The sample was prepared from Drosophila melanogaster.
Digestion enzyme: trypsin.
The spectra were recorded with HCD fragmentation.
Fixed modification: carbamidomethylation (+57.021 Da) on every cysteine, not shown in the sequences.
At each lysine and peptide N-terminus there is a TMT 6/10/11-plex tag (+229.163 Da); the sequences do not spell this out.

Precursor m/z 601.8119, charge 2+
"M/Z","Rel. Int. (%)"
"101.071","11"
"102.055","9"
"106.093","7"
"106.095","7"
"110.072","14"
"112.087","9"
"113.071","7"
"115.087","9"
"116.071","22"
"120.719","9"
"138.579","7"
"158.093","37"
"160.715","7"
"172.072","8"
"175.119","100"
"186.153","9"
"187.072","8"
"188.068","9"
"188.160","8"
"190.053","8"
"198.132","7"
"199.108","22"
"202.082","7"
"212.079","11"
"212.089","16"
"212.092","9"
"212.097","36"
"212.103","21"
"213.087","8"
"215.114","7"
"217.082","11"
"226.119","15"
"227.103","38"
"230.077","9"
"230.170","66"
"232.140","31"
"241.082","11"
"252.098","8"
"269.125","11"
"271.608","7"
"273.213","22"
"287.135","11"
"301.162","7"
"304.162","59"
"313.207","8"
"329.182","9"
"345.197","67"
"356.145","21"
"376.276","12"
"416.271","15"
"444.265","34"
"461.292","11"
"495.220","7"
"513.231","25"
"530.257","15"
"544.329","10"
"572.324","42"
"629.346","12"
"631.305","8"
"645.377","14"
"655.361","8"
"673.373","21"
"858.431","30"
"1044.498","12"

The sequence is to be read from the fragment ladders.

The precursor at m/z 601.8119 with charge 2+ has a neutral mass of 1201.609 Da.

The y ions, taken from the C-terminus, build up from water plus a proton (19.018):
y1 175.119: +156.101 = R
y2 304.162: +129.043 = E
y4 530.257: +226.095 = a gap that may be E + P (this step gives no order)
y5 631.305: +101.048 = T
y7 858.431: +227.126 = a gap that may be A + R, or L/I + N, or Q + V (this step gives no order)
How far from the last y ion to MH+? 344.19 = D with the terminal +229.16

The b series goes from the N-terminus, and its starting value is a proton (1.007):
b1 345.197: +344.190 = D with the terminal +229.16
b2 444.265: +99.068 = V
b3 572.324: +128.059 = Q
b4 673.373: +101.049 = T

What the steps support is DVQT[gap 226.095]ER; they leave the rest open.

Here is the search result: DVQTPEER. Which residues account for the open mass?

226.095 = PE (calculated 226.095)
Whole peptide: calculated 1201.614 Da, measured 1201.609.

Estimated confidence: 0.98
Annotation: y1 at 175.12, y2 at 304.16, y4 at 530.26, y5 at 631.31, y7 at 858.43, b1 at 345.20, b2 at 444.27, b3 at 572.32, b4 at 673.37, y1-NH3 at 158.09, y2-NH3 at 287.14, y4-NH3 at 513.23, b4-H2O at 655.36, a2 at 416.27, a3 at 544.33, a4 at 645.38, int. TP at 199.11, int. PE at 227.10, int. VQT at 329.18, int. PEE at 356.15, imm Q at 101.07, imm E at 102.06, imm R-NH3 at 112.09, intact tag at 230.17